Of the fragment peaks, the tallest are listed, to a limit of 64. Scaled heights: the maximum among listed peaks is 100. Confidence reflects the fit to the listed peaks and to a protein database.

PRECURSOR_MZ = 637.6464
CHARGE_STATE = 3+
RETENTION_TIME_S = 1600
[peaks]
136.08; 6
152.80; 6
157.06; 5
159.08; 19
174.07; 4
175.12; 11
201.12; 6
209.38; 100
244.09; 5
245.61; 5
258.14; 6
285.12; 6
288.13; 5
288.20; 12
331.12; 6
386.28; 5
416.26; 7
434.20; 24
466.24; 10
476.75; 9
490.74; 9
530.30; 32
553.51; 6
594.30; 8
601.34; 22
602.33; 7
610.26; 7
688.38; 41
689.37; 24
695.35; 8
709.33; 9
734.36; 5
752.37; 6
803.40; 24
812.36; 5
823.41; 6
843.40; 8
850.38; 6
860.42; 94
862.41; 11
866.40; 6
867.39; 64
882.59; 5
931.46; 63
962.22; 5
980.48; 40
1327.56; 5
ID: SAVAHQTGN(+0.98)LAGDSANQLR, probability 0.99
Calculated monoisotopic mass: 1909.9242 Da; Mass error: -3.6 ppm; Intensity explained: 67%; Backbone bonds with an ion: 16 of 18; Protein's organism: Synechocystis sp.; Precursor neutral mass: 1909.917 Da; Stretches of unproven order: S1-A2, A4-H5
Assignments: 159.08 b2; 175.12 y1; 244.09 int AGD; 258.14 b3; 288.20 y2; 416.26 y3; 434.20 b9++; 466.24 b5; 490.74 b10++; 530.30 y4; 594.30 b6; 601.34 y5; 688.38 y6; 695.35 b7; 734.36 b8-H2O; 752.37 b8; 803.40 y7; 812.36 b17++; 843.40 y8-NH3; 860.42 y8; 867.39 b9; 931.46 y9; 980.48 b10

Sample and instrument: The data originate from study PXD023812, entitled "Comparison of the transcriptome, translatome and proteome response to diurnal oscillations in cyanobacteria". The sample was prepared from Synechocystis sp. PCC 6803 substr. GT-I. The sample: strain: PCC 6803 substrain GT-I; material: cells; medium: BG-11; setting: turbidostat photobioreactor, artificial day-night light regime, 7% CO2. The proteins were cleaved with trypsin. MS/MS on Q Exactive HF, fragmentation by HCD.